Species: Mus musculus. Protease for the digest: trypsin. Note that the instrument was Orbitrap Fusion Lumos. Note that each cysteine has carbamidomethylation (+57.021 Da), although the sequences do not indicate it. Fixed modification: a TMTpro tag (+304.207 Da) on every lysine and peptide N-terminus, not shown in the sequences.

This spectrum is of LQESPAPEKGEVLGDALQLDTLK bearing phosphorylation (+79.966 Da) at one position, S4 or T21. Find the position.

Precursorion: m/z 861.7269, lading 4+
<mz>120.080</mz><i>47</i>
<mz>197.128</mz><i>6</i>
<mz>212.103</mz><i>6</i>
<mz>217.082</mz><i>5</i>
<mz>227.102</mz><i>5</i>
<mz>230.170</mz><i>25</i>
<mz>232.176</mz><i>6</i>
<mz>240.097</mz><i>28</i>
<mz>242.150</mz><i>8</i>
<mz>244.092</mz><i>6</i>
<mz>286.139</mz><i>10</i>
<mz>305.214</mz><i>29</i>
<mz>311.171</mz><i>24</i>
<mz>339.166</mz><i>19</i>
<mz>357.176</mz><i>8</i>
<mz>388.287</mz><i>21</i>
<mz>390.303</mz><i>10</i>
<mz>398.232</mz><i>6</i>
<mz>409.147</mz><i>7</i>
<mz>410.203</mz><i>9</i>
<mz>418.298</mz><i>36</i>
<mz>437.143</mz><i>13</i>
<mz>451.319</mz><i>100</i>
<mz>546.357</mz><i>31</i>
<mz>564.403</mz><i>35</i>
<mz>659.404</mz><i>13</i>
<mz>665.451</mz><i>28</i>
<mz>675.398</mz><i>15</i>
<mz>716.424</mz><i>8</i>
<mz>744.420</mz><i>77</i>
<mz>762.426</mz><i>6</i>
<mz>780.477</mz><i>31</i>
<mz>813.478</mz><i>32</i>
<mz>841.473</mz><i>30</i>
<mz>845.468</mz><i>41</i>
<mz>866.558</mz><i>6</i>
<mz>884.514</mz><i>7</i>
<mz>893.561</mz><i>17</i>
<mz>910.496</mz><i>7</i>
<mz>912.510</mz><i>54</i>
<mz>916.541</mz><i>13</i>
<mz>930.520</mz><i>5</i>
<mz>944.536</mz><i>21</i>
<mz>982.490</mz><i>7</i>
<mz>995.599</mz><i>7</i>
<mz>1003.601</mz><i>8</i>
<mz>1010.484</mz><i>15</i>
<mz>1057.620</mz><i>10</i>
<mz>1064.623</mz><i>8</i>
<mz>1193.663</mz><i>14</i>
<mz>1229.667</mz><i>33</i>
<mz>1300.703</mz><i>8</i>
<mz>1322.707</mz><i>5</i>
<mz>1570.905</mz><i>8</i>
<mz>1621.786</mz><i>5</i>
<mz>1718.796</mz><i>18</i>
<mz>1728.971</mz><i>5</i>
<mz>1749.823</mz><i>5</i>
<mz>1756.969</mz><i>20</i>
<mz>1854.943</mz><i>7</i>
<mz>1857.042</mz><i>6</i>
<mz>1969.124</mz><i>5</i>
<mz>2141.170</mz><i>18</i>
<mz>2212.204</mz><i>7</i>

Localization to S4 is in line with y3 at 665.451, y4 at 780.477 and y5 at 893.561; localization to T21 is not. The peptide is LQES[Phospho]PAPEKGEVLGDALQLDTLK, with the modification on S4.

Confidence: 99%
Peak annotations:
217.082  internal DT
227.102  internal PE
242.150  internal LQ
244.092  internal GDA
286.139  internal GEV
305.214  tag ion
357.176  internal QLD
390.303  a1
418.298  b1
451.319  y1
546.357  b2
564.403  y2
659.404  internal PEK
665.451  y3
675.398  b3
716.424  internal PEKG
744.420  b4-H3PO4
780.477  y4
841.473  b5-H3PO4
845.468  internal PEKGE
884.514  internal PAPEKG
893.561  y5
912.510  b6-H3PO4
944.536  internal PEKGEV
982.490  a6
1003.601  y6-H2O
1010.484  b6
1570.905  b9-H3PO4
1756.969  b11-H3PO4
1854.943  b11
1969.124  b13-H3PO4
2141.170  b15-H3PO4
2212.204  b16-H3PO4